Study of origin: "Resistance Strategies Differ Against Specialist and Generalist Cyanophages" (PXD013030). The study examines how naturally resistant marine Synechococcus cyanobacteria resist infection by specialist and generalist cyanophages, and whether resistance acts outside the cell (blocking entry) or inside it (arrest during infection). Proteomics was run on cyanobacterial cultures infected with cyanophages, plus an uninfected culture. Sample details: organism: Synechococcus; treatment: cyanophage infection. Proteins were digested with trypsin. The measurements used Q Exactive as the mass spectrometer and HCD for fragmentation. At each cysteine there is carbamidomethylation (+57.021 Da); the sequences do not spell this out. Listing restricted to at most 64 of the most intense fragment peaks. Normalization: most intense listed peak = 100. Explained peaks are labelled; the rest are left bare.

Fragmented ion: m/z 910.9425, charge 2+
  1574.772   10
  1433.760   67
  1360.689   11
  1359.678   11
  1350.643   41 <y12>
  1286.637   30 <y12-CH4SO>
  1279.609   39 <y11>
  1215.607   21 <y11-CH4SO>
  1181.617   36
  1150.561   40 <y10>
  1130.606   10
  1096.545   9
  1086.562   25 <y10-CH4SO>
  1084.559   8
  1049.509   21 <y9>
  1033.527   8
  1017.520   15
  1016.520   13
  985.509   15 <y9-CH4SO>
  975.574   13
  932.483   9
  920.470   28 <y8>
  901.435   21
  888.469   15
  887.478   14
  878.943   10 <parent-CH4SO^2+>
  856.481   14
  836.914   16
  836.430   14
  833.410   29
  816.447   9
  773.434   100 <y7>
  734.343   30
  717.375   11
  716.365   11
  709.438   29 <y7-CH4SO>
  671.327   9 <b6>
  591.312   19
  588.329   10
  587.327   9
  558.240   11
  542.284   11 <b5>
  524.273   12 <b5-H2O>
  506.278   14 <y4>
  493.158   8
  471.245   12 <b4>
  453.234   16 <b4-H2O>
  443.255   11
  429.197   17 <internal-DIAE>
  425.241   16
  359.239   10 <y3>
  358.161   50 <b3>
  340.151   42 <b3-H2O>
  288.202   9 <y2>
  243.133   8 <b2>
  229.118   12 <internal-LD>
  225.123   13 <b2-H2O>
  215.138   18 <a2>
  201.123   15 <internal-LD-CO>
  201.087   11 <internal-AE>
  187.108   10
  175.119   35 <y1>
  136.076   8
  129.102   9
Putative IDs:
  ELDIAETEM(+15.99)PGLM(+15.99)ALR	99%
Elemental formula: C76H129N19O28S2; Theoretical neutral mass: 1819.8696 Da; Share of listed intensity explained: 58%; Bond coverage: 12 of 15; Measured neutral mass: 1819.870 Da; Order not shown by the fragments: E1-L2, P10-L12